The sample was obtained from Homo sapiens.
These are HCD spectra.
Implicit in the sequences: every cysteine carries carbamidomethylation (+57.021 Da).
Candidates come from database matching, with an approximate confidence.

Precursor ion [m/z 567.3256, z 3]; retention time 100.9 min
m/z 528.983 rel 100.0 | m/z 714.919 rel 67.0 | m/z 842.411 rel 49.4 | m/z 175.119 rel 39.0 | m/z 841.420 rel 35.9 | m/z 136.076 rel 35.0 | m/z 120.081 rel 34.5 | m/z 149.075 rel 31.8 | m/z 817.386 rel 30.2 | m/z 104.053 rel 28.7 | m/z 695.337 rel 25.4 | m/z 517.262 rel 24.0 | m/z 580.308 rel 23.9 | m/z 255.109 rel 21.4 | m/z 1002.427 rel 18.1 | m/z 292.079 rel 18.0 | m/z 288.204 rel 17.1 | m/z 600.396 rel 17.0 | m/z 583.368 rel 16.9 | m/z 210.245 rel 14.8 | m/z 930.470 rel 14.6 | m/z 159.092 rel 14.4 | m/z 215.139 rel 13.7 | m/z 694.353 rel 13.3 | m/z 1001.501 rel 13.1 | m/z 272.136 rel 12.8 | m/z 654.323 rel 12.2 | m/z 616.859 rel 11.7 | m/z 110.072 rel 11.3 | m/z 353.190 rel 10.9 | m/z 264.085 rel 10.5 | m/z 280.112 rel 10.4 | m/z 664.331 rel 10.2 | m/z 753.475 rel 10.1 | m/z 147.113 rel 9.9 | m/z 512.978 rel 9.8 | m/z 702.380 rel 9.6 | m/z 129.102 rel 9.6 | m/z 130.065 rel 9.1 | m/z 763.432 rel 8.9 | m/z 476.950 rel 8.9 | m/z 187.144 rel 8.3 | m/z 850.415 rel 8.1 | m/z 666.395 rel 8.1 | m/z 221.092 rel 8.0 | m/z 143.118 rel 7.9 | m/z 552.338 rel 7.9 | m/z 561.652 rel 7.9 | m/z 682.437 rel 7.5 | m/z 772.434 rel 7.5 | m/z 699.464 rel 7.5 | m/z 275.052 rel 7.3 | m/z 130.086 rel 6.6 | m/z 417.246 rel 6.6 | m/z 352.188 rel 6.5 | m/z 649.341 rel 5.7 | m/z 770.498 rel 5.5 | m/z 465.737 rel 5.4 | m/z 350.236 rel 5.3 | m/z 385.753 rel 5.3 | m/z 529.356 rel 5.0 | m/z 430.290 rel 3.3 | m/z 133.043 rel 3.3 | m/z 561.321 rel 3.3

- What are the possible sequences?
  DRPVEGYLAVAVVRR
Confidence: 99%

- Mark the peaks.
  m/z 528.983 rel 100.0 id y14^3 | m/z 714.919 rel 67.0 id y13^2 | m/z 842.411 rel 49.4 id ? | m/z 175.119 rel 39.0 id y1 | m/z 841.420 rel 35.9 id ? | m/z 136.076 rel 35.0 id Y immonium | m/z 120.081 rel 34.5 id ? | m/z 149.075 rel 31.8 id ? | m/z 817.386 rel 30.2 id b7 | m/z 104.053 rel 28.7 id ? | m/z 695.337 rel 25.4 id ? | m/z 517.262 rel 24.0 id ? | m/z 580.308 rel 23.9 id ? | m/z 255.109 rel 21.4 id b2-NH3 | m/z 1002.427 rel 18.1 id ? | m/z 292.079 rel 18.0 id ? | m/z 288.204 rel 17.1 id ? | m/z 600.396 rel 17.0 id y5 | m/z 583.368 rel 16.9 id y5-NH3 | m/z 210.245 rel 14.8 id ? | m/z 930.470 rel 14.6 id b8 | m/z 159.092 rel 14.4 id ? | m/z 215.139 rel 13.7 id ? | m/z 694.353 rel 13.3 id ? | m/z 1001.501 rel 13.1 id b9 | m/z 272.136 rel 12.8 id b2 | m/z 654.323 rel 12.2 id b6 | m/z 616.859 rel 11.7 id y11^2 | m/z 110.072 rel 11.3 id ? | m/z 353.190 rel 10.9 id ? | m/z 264.085 rel 10.5 id ? | m/z 280.112 rel 10.4 id ? | m/z 664.331 rel 10.2 id ? | m/z 753.475 rel 10.1 id y7-NH3 | m/z 147.113 rel 9.9 id ? | m/z 512.978 rel 9.8 id ? | m/z 702.380 rel 9.6 id ? | m/z 129.102 rel 9.6 id ? | m/z 130.065 rel 9.1 id ? | m/z 763.432 rel 8.9 id b14^2 | m/z 476.950 rel 8.9 id y13^3 | m/z 187.144 rel 8.3 id ? | m/z 850.415 rel 8.1 id ? | m/z 666.395 rel 8.1 id y12^2 | m/z 221.092 rel 8.0 id ? | m/z 143.118 rel 7.9 id ? | m/z 552.338 rel 7.9 id y10^2 | m/z 561.652 rel 7.9 id p-NH3^3 | m/z 682.437 rel 7.5 id y6-NH3 | m/z 772.434 rel 7.5 id ? | m/z 699.464 rel 7.5 id y6 | m/z 275.052 rel 7.3 id ? | m/z 130.086 rel 6.6 id ? | m/z 417.246 rel 6.6 id ? | m/z 352.188 rel 6.5 id ? | m/z 649.341 rel 5.7 id ? | m/z 770.498 rel 5.5 id y7 | m/z 465.737 rel 5.4 id b8^2 | m/z 350.236 rel 5.3 id y6^2 | m/z 385.753 rel 5.3 id y7^2 | m/z 529.356 rel 5.0 id y4 | m/z 430.290 rel 3.3 id y3 | m/z 133.043 rel 3.3 id ? | m/z 561.321 rel 3.3 id p-H2O^3